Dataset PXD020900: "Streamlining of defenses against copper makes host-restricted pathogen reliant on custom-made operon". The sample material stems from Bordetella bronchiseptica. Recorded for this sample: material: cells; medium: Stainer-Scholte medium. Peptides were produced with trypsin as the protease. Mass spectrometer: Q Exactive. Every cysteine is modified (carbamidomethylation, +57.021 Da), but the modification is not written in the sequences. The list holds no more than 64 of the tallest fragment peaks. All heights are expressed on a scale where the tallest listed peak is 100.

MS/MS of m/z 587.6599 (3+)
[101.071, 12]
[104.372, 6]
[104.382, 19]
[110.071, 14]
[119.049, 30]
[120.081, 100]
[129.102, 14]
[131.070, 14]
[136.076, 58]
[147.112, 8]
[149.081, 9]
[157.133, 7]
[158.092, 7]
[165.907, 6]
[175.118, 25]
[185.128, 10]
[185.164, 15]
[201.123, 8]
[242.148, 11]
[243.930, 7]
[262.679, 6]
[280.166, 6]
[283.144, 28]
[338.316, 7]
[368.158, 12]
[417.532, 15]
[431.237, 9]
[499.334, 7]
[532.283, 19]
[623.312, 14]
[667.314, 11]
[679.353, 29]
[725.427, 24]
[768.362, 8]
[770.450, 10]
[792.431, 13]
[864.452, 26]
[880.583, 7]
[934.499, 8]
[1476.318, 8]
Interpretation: KDLLSVNAQIFTAQGR
Estimated probability: 90%
Modifications: none
Calculated mass: 1759.9581 Da
Mass error: -0.1 ppm
Matched intensity: 35%
Bond coverage: 6 of 15
From protein: Malate dehydrogenase (mdh, Q7WD94)
Protein's organism: Bordetella bronchiseptica
Stretches of unproven order: K1-N7, A8-Q9, A13-G15
Explained peaks:
| m/z | ion |
|---|---|
| 101.071 | imm(Q) |
| 120.081 | imm(F) |
| 158.092 | y1-NH3 |
| 175.118 | y1 |
| 431.237 | y4 |
| 532.283 | y5 |
| 679.353 | y6 |
| 770.450 | b7 |
| 792.431 | y7 |